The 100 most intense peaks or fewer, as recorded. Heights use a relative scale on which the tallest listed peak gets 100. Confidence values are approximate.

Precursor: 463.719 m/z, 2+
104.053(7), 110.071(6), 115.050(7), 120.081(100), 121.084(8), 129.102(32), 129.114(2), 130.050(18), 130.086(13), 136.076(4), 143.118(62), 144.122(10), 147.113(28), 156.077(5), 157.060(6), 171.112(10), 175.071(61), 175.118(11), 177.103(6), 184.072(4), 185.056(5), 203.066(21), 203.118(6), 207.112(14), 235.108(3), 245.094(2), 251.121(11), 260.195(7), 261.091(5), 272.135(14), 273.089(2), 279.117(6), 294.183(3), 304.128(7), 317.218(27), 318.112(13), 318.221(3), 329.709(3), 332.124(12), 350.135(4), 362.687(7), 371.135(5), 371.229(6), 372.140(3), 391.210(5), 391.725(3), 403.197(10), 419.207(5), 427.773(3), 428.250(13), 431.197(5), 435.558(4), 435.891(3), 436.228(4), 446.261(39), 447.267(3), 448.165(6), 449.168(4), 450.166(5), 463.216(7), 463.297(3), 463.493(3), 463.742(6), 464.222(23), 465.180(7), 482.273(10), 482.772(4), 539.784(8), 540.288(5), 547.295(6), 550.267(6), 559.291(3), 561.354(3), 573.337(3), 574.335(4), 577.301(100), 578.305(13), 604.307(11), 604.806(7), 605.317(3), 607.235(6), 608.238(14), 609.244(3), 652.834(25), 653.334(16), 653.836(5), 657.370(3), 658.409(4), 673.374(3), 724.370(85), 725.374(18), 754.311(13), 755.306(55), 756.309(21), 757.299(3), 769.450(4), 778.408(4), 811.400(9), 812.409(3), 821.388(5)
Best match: DSFMEGIK
Conf.: almost certain, 99%
Explained intensity: 62%
Species: Akkermansia muciniphila
Measured neutral mass: 925.423 Da
Stretches of unproven order: none
Fragment assignments: 147.113 [y1 +K], 260.195 [y2 +I], 317.218 [y3 +G], 446.261 [y4 +E], 577.301 [y5 +M], 724.370 [y6 +F], 362.687 [y6^2+], 811.400 [y7 +S], 203.066 [b2 +DS], 350.135 [b3 +F], 129.102 [y1-H2O], 130.086 [y1-NH3], 428.250 [y4-H2O], 559.291 [y5-H2O], 185.056 [b2-H2O], 332.124 [b3-H2O], 175.071 [a2], 143.118 [int GI-CO], 171.112 [int GI], 207.112 [int SF-CO], 235.108 [int SF], 251.121 [int FM-CO], 261.091 [int ME], 279.117 [int FM], 318.112 [int MEG], 431.197 [int MEGI], 465.180 [int FMEG], 104.053 [imm M], 120.081 [imm F], 121.084 [imm F iso1], 144.122 [int GI-CO iso1], 318.221 [y3 iso1], 447.267 [y4 iso1], 578.305 [y5 iso1], 725.374 [y6 iso1], 812.409 [y7 iso1]

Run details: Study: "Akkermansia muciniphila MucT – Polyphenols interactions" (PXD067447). Species: Akkermansia muciniphila ATCC BAA-835. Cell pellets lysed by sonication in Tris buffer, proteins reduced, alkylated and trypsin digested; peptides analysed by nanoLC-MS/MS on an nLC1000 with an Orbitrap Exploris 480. Conditions of this sample: strain: MucT (ATCC BAA-835); material: cells; medium: basal medium; treatment: vehicle control; time: 12 h. Protein digestion was performed with trypsin. Mass spectrometer Orbitrap Exploris 480, fragmentation HCD.